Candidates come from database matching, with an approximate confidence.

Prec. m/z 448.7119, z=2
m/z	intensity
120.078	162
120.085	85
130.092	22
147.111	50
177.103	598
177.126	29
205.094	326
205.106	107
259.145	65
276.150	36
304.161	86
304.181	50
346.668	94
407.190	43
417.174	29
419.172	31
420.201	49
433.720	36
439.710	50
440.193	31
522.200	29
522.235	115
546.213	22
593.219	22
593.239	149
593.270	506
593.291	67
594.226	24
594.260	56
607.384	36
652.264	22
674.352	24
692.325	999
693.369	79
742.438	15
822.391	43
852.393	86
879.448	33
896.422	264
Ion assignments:
120.08,immonium F
147.11,y1
177.10,a2
205.09,b2
276.15,y2
304.16,b3
346.67,y6²⁺
407.19,y3
417.17,internal-VADM
420.20,y7²⁺
439.71,prec-H2O²⁺
440.19,prec-NH3²⁺
593.27,y5
692.33,y6
Call: GFVADMEK
Confidence in the match: 0.95
Modifications: none
Precursor mass error: -1.9 ppm
Intensity explained: 67%
Protein's organism: Opisthorchis viverrini
Measured neutral mass: 895.409 Da
Order not fixed by the main ion series: A4-D5

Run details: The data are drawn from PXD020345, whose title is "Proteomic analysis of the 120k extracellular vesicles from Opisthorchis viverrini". Sample species: Opisthorchis viverrini. Conditions of this sample: material: 120k extracellular vesicles from adult worm excretory/secretory products; medium: RPMI 1640 with 1% glucose; extract: surface peptides (trypsin shaving). Proteolysis was carried out with trypsin. The instrument in this experiment was TripleTOF 6600.